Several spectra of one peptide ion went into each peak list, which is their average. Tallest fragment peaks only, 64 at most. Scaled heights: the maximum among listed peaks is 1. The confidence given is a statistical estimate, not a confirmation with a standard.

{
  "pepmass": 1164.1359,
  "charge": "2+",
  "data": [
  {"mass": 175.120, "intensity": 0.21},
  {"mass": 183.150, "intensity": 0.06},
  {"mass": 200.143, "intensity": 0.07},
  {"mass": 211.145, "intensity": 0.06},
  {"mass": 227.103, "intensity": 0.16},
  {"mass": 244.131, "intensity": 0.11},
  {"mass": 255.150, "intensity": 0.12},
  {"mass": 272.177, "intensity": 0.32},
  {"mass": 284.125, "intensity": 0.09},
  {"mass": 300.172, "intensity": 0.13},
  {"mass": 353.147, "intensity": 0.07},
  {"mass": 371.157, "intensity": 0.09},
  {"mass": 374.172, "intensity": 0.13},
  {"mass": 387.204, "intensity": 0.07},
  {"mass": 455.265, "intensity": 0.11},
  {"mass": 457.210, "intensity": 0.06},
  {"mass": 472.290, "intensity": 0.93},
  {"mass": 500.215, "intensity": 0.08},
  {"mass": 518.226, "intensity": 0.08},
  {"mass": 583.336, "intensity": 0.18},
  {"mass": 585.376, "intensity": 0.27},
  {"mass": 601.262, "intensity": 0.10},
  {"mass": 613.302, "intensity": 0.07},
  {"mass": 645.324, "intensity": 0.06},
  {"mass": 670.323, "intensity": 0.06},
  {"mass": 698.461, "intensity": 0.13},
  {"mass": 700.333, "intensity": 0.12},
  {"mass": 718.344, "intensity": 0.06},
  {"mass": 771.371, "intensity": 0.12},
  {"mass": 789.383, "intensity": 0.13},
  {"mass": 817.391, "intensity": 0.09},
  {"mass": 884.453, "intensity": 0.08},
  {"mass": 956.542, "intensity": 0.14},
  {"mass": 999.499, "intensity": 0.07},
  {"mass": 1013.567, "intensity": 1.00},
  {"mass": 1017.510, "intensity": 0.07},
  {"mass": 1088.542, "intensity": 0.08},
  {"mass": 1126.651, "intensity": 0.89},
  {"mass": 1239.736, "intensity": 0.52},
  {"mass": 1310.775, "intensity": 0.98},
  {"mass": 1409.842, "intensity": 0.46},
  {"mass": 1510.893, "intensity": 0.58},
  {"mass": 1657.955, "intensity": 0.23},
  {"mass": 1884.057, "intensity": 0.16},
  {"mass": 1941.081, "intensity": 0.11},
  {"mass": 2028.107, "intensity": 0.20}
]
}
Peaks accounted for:
175.120	y1
472.290	y4
585.376	y5
698.461	y6
956.542	y8
1013.567	y9
1126.651	y10
1239.736	y11
1310.775	y12
1409.842	y13
1510.893	y14
1657.955	y15
1884.057	y17
1941.081	y18
2028.107	y19
300.172	b2
387.204	b3
670.323	b6
817.391	b7
1017.510	b9
1088.542	b10
455.265	y4-NH3
999.499	b9-H2O
272.177	a2
183.150	LP-CO internal
211.145	LP internal
227.103	PE internal
284.125	GPE internal
371.157	SGPE internal
374.172	PEF internal
645.324	PEFTVA internal
Proposed sequence: WLSGPEFTVAILGEEILPSIR
How sure: almost certain, 99%
Modified residues: none | Elemental formula: C109H171N25O31 | Bonds covered: 15 of 20 | Protein's organism: Escherichia coli

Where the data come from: Source organism: Escherichia coli. The fragments were produced by HCD.